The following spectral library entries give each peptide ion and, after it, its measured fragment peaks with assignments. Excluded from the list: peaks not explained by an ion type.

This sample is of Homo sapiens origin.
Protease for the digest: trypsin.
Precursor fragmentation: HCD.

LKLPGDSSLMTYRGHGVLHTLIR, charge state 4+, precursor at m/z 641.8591
#1 175.1189 / 12 (y_1)
#2 242.1861 / 36 (b_2)
#3 270.1082 / 12 (PGD internal)
#4 270.1810 / 29 (GVL internal)
#5 337.2594 / 14 (b_3-H2O)
#6 355.2701 / 36 (b_3)
#7 357.1404 / 6 (PGDS internal)
#8 502.3346 / 9 (y_4)
#9 553.2945 / 7 (y_20⁴⁺)
#10 553.5431 / 12 (y_20⁴⁺ M+1)
#11 553.7946 / 8 (y_20⁴⁺ M+2)
#12 639.3947 / 10 (y_5)
#13 737.3870 / 100 (y_20³⁺)
#14 761.9329 / 11 (y_13²⁺)
#15 762.4350 / 11 (y_13²⁺ M+1)
#16 775.0837 / 15 (y_21³⁺)
#17 827.4508 / 19 (y_14²⁺)
#18 857.4442 / 17 (b_16²⁺)
#19 883.9977 / 12 (y_15²⁺)
#20 908.5658 / 5 (y_8)
#21 927.5097 / 10 (y_16²⁺)
#22 928.0098 / 13 (y_16²⁺ M+1)
#23 971.0247 / 14 (y_17²⁺)
#24 1028.5430 / 11 (y_18²⁺)
#25 1048.5394 / 5 (y_19-NH3²⁺)
#26 1057.0529 / 29 (y_19²⁺)
Reliability: 99%

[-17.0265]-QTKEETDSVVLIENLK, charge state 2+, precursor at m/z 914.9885
#1 129.1037 / 60 (y_1-H2O)
#2 130.0879 / 10 (y_1-NH3)
#3 147.1141 / 30 (y_1)
#4 243.1368 / 17 (IE internal)
#5 260.1984 / 15 (y_2)
#6 374.2439 / 58 (y_3)
#7 452.2174 / 17 (b_4-H2O)
#8 470.2274 / 58 (b_4)
#9 485.2830 / 17 (y_4-H2O)
#10 503.2880 / 86 (y_4)
#11 599.2707 / 54 (b_5)
#12 616.3716 / 89 (y_5)
#13 682.3106 / 21 (b_6-H2O)
#14 729.4581 / 100 (y_6)
#15 808.9393 / 23 (y_14²⁺)
#16 815.3496 / 25 (b_7)
#17 828.5270 / 70 (y_7)
#18 905.9822 / 56 (precursor-H2O²⁺)
#19 1014.6301 / 28 (y_9)
#20 1100.5161 / 29 (b_10)
#21 1129.6566 / 66 (y_10)
#22 1230.7126 / 57 (y_11)
#23 1359.7461 / 56 (y_12)
Reliability: 99%

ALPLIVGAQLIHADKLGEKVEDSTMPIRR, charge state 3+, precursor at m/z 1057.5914
#1 282.1803 / 26 (b_3)
#2 324.2272 / 41 (LPL internal)
#3 367.2695 / 7 (a_4)
#4 395.2627 / 31 (b_4)
#5 423.2964 / 10 (PLIV internal)
#6 430.7412 / 13 (y_7²⁺)
#7 508.3475 / 14 (b_5)
#8 551.3511 / 5 (PLIVGA internal)
#9 860.4725 / 24 (y_7)
#10 879.9769 / 16 (y_15²⁺)
#11 973.0065 / 9 (y_17²⁺)
#12 975.5092 / 6 (y_8)
#13 996.2240 / 34 (y_27³⁺)
#14 1041.5419 / 30 (y_18²⁺)
#15 1098.0844 / 23 (y_19²⁺)
#16 1154.6232 / 16 (y_20²⁺)
#17 1210.1411 / 6 (y_21-NH3²⁺)
#18 1218.6669 / 14 (y_21²⁺)
#19 1245.6580 / 6 (y_22-NH3²⁺)
#20 1254.1742 / 27 (y_22²⁺)
#21 1273.6781 / 7 (y_23-H2O²⁺)
#22 1274.1750 / 17 (y_23-NH3²⁺)
#23 1282.6881 / 100 (y_23²⁺)
#24 1323.2209 / 5 (y_24-H2O²⁺)
#25 1323.7097 / 16 (y_24-NH3²⁺)
#26 1331.6974 / 6 (y_11)
#27 1332.2198 / 86 (y_24²⁺)
#28 1379.7445 / 6 (y_25-H2O²⁺)
#29 1388.7592 / 35 (y_25²⁺)
#30 1445.3115 / 14 (y_26²⁺)
#31 1485.3163 / 5 (y_27-NH3²⁺)
#32 1493.8469 / 20 (y_27²⁺)
#33 1758.9569 / 13 (y_15)
Reliability: 99%